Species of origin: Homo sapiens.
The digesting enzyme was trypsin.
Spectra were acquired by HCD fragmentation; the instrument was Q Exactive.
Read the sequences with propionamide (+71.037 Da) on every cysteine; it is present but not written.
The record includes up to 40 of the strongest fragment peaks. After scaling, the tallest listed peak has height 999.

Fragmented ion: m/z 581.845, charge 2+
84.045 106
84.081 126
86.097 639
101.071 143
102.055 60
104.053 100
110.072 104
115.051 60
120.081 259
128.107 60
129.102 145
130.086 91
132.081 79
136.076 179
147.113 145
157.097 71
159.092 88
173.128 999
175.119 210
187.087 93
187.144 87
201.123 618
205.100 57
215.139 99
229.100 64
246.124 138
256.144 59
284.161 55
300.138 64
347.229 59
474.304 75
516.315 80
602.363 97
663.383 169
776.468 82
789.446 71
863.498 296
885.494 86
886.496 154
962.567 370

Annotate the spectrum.
y1 +R	175.119
y4 +LVE	516.315
y5 +F	663.383
y6 +L	776.468
y7 +S	863.498
y8 +V	962.567
b2 +TV	201.123
a2	173.128
immonium E-H2O	84.045
immonium L/I	86.097
immonium E	102.055
immonium F	120.081

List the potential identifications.
TVVSLFLVER
Est. probability: 99%

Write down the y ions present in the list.
y1, y4, y5, y6, y7 and y8.

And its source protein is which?
Solute carrier family 2, facilitated glucose transporter member 3 (SLC2A3, P11169), residues 319 to 328.

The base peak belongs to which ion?
Peak m/z 173.128 -> a2: the first 2 residues (TV), charge 1+, minus CO.

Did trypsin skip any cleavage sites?
Missed sites: 0.